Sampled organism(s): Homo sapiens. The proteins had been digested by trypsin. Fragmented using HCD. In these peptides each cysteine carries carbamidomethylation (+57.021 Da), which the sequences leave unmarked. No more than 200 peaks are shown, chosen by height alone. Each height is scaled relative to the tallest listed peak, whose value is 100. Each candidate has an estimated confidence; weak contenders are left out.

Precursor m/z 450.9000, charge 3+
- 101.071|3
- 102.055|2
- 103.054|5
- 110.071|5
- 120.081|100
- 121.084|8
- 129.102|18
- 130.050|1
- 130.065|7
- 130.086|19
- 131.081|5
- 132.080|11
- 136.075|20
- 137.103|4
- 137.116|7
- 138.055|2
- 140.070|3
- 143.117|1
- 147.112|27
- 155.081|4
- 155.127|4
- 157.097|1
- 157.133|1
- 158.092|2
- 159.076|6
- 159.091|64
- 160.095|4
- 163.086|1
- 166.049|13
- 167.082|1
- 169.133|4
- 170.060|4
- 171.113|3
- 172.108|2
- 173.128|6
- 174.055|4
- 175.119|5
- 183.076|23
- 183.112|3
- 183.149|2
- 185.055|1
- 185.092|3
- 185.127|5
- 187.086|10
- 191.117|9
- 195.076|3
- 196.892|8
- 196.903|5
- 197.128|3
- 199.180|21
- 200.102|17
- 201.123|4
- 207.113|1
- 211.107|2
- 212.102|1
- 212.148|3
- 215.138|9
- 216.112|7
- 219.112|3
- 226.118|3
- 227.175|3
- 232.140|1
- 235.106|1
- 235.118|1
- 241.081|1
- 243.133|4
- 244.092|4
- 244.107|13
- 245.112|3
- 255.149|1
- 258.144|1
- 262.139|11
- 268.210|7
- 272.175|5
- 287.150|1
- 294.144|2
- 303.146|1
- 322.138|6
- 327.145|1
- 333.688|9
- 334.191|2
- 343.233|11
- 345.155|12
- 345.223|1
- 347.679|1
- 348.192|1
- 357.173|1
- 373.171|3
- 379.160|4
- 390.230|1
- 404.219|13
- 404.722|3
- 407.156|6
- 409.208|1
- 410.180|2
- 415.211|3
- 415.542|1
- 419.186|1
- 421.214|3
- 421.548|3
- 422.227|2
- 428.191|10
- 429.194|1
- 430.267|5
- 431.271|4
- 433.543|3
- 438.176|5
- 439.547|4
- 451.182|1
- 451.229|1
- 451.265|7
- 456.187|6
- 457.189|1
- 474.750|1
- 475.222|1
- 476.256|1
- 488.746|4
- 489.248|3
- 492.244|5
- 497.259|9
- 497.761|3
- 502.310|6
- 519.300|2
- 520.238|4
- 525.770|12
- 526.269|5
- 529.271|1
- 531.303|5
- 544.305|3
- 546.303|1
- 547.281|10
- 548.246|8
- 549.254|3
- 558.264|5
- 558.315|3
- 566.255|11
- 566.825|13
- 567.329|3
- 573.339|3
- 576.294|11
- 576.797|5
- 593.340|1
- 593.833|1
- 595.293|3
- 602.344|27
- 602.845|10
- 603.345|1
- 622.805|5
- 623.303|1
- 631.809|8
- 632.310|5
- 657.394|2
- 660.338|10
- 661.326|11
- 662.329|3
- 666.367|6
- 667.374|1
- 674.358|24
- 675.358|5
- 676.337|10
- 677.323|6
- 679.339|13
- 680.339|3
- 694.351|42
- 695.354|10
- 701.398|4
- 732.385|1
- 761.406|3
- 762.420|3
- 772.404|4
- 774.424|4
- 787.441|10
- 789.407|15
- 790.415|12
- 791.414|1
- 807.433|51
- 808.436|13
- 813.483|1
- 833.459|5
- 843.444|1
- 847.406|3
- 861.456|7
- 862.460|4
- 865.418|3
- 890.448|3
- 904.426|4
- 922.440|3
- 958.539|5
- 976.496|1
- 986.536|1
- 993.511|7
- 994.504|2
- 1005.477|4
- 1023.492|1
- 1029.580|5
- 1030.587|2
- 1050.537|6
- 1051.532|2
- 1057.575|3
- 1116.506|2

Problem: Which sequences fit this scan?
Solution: AQTGWLFREDK
ID confidence: 90%

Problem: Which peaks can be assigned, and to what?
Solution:
101.071  imm Q
102.055  imm E
120.081  imm F
121.084  imm F M+1
129.102  y1-H2O
130.086  y1-NH3
131.081  internal-TG-CO
147.112  y1
159.076  internal-TG
159.091  imm W
160.095  imm W M+1
172.108  a2
183.076  b2-NH3
187.086  y3-H2O^2
200.102  b2
216.112  internal-GW-CO
244.107  internal-GW
245.112  internal-GW M+1
262.139  y2
327.145  internal-TGW-H2O
345.155  internal-TGW
347.679  y5^2
373.171  y3-H2O
404.219  y6^2
404.722  y6^2 M+1
488.746  y7-NH3^2
489.248  y7-NH3^2 M+1
497.259  y7^2
497.761  y7^2 M+1
525.770  y8^2
526.269  y8^2 M+1
529.271  y4-H2O
546.303  internal-LFRE
547.281  y4
548.246  internal-FRED
549.254  internal-FRED M+1
576.294  y9^2
576.797  y9^2 M+1
631.809  y10-NH3^2
632.310  y10-NH3^2 M+1
676.337  y5-H2O
677.323  y5-NH3
694.351  y5
695.354  y5 M+1
807.433  y6
808.436  y6 M+1
993.511  y7
1050.537  y8
1051.532  y8 M+1

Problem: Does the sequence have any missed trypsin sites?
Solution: 1, located after R8.